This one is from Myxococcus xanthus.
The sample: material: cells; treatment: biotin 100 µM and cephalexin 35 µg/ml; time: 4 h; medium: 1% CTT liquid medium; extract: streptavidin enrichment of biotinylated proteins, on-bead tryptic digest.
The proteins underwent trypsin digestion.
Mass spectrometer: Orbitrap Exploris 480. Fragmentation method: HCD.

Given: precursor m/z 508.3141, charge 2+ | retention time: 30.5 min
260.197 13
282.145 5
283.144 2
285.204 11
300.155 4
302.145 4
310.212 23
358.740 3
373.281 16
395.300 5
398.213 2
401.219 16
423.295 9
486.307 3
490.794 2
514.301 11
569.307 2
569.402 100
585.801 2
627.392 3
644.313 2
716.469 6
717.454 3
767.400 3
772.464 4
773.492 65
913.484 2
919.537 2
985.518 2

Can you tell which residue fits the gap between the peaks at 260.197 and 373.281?
The distance between the peaks is 113.084, which fits the residue mass of leucine or isoleucine (L/I), 113.084.

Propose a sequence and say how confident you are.
EIGFPVILK
Probability: 99%

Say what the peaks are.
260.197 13 y2
282.145 5 b3-H2O
283.144 2 ?
285.204 11 y5²⁺
300.155 4 b3
302.145 4 ?
310.212 23 int PVI
358.740 3 y6²⁺
373.281 16 y3
395.300 5 ?
398.213 2 ?
401.219 16 int GFPV
423.295 9 int PVIL
486.307 3 ?
490.794 2 ?
514.301 11 ?
569.307 2 ?
569.402 100 y5
585.801 2 ?
627.392 3 ?
644.313 2 ?
716.469 6 y6
717.454 3 ?
767.400 3 ?
772.464 4 ?
773.492 65 y7
913.484 2 ?
919.537 2 ?
985.518 2 ?

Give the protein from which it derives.
Biotin carboxylase (BHS09_28855, A0AAE6KUX6), residues 150 to 158; it is shared, with other genes numbering 1.